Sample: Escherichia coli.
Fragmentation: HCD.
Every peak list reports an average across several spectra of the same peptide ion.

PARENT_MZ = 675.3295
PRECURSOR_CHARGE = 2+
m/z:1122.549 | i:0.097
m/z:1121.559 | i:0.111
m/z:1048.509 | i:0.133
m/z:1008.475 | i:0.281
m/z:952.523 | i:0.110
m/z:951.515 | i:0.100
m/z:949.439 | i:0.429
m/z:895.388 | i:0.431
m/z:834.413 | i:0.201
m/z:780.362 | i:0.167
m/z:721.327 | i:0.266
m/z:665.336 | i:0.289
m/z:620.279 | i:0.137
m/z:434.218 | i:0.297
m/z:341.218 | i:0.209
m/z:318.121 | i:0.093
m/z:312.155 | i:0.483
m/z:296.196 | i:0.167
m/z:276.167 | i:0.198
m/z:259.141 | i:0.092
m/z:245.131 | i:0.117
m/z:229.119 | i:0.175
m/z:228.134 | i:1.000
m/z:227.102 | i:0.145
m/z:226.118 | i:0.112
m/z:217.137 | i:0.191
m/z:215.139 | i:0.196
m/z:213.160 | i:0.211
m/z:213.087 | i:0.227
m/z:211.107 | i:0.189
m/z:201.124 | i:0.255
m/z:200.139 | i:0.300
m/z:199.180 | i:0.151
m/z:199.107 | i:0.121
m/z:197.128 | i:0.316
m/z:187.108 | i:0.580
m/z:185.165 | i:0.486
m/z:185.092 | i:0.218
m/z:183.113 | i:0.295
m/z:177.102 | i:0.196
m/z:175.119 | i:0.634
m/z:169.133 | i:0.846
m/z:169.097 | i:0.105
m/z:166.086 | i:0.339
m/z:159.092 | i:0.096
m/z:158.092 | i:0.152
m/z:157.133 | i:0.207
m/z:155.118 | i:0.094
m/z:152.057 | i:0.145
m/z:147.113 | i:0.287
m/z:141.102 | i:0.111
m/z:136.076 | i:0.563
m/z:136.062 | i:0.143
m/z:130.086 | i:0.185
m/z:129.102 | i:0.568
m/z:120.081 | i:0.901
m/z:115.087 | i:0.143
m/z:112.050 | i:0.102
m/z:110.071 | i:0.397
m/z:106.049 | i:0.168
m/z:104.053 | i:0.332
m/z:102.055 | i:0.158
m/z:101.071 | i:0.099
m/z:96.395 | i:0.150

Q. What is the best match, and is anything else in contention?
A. GFPVDLTADVC(cam)R (confidence 99%)

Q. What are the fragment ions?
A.
y1: 175.119
y3: 434.218
y5: 620.279
y6: 721.327
y7: 834.413
y8: 949.439
y9: 1048.509
y1-NH3: 158.092
y2-NH3: 318.121
a2: 177.102
int PVD: 312.155
Imm-F: 120.081